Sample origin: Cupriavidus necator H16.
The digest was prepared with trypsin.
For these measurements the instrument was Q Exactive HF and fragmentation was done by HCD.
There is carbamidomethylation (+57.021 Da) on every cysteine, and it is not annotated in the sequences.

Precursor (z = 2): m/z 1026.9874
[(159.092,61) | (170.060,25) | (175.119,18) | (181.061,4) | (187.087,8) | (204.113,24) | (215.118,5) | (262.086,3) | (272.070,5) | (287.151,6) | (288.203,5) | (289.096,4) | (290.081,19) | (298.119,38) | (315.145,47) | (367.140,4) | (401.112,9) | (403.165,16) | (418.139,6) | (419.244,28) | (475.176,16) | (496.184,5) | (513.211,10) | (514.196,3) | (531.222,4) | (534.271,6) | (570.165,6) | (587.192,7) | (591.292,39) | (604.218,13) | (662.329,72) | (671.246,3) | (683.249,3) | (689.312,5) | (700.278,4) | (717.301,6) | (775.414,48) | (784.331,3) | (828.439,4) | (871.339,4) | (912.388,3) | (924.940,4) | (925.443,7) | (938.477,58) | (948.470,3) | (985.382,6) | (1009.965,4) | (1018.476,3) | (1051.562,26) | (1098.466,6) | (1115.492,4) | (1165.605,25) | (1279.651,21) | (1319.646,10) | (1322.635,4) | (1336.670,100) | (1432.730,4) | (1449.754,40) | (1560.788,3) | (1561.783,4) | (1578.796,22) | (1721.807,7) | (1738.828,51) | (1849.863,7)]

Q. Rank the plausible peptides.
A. WQCELGNNLYIAGDMLR (confidence 0.99)

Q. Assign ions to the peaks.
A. 1336.670: y_12+, 662.329: y_6+, 159.092: imm. W, 938.477: y_8+, 1738.828: y_15+, 775.414: y_7+, 315.145: b_2+, 1449.754: y_13+, 591.292: y_5+, 298.119: b_2-NH3+, 419.244: y_3+, 1051.562: y_9+, 1165.605: y_10+, 1578.796: y_14+, 1279.651: y_11+, 290.081: internal CE, 175.119: y_1+, 403.165: internal CEL, 475.176: b_3+, 604.218: b_4+, 1319.646: y_12-NH3+, 1849.863: y_16-NH3+, 1721.807: y_15-NH3+, 587.192: b_4-NH3+, 925.443: y_16-H2O++ 13C, 985.382: b_8-NH3+, 534.271: y_4+, 717.301: b_5+, 1098.466: b_9-NH3+, 418.139: internal QCE, 287.151: a_2+, 272.070: internal CE-H2O, 288.203: y_2+, 689.312: a_5+, 924.940: y_16-H2O++, 531.222: internal QCEL, 1432.730: y_13-NH3+, 700.278: b_5-NH3+, 871.339: b_7-NH3+, 1561.783: y_14-H2O+ 13C, 1115.492: b_9+, 289.096: internal QC, 262.086: internal CE-CO, 1560.788: y_14-H2O+, 1018.476: parent-NH3++

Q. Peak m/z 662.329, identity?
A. That's y_6+ at m/z 662.329, in other words the last 6 residues (AGDMLR), charge 1+.

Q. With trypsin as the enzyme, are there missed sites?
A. No missed cleavages.

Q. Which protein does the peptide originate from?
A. Hypothetical membrane associated protein (H16_A2637, Q0K8F2), residues 62 to 78.